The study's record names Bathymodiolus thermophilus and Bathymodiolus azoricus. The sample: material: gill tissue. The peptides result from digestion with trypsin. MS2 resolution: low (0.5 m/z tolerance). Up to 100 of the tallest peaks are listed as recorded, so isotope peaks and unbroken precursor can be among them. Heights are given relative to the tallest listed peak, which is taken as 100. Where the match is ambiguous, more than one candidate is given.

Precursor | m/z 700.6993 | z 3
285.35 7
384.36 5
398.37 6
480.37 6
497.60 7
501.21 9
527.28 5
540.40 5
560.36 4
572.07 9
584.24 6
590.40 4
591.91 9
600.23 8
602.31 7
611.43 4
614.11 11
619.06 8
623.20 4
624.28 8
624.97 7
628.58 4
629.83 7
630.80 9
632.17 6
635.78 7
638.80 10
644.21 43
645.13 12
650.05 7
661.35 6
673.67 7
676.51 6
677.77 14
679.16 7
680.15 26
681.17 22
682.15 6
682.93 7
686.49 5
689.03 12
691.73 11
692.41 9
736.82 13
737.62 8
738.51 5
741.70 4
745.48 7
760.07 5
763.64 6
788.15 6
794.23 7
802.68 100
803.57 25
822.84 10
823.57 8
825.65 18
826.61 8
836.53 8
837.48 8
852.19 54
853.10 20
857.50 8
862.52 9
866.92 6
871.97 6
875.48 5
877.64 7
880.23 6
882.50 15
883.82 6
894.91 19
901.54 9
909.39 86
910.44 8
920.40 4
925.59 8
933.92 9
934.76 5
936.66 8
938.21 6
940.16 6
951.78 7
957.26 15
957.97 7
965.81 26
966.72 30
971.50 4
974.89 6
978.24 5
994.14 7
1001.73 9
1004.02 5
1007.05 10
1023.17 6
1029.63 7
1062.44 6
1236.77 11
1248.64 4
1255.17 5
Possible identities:
- VAINVNELPVDLM(ox)SFSAHK	very high
PTMs: oxidation on M13
Formula: C93H150N24O29S
Error: +1.9 ppm
Matched intensity: 32%
Cleavages seen: 7 of 18
Fragment ions: b4 (398.37), b6 (611.43), y11++ (624.28), y17+++ (644.21), y13++ (745.48), y14++ (802.68), y7 (823.57), y15++ (852.19), y16++ or b17++ (909.39), y8 (936.66), y17++ (965.81)